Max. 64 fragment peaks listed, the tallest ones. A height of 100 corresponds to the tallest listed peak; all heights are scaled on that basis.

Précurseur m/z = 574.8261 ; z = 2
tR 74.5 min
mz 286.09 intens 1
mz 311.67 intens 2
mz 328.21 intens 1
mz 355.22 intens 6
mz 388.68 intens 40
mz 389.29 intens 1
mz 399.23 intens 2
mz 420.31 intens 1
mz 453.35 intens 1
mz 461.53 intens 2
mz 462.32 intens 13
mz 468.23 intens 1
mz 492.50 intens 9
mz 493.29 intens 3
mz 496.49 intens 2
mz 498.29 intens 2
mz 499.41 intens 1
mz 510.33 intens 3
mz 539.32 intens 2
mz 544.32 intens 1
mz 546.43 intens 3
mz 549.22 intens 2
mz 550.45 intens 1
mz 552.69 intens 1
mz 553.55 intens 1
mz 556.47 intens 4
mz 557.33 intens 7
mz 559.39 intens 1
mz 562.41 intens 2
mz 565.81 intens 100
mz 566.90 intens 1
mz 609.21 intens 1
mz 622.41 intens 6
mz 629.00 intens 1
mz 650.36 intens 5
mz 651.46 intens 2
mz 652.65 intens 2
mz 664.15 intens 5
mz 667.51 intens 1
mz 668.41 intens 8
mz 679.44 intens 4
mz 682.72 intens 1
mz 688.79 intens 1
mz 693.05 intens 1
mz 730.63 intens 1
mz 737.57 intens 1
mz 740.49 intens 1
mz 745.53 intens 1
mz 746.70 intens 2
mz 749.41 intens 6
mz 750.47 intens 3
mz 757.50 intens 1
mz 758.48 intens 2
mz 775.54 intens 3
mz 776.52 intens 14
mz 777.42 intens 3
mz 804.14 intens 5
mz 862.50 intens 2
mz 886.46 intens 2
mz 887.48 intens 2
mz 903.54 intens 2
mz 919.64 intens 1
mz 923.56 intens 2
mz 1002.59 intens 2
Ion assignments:
| m/z | ion |
|---|---|
| 388.68 | y8++ |
| 462.32 | y9++ |
| 510.33 | b5-NH3 |
| 565.81 | p-H2O++ |
| 622.41 | y6 |
| 679.44 | y7 |
| 776.52 | y8 |
| 923.56 | y9 |
Candidate sequences: {"QPFPGPGLGIR(+10)": "very high"}
Elemental formula: C47[13C]6H83N11[15N]4O13; Calculated monoisotopic mass: 1147.6377 Da; Matched intensity: 58%; Bond coverage: 4 of 10; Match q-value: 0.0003; Protein match: GMP synthase [glutamine-hydrolyzing] (guaA, A6QE71); Position in protein: 389-399; Protein's organism: Staphylococcus aureus; Stretches of unproven order: Q1-P2, P6-R11

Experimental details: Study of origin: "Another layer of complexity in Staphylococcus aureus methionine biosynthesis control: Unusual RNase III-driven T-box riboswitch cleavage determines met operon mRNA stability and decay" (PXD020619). Sample origin: Staphylococcus aureus subsp. aureus str. Newman. Protease used: trypsin. These are CID spectra. Fragment tolerance: 0.5 m/z.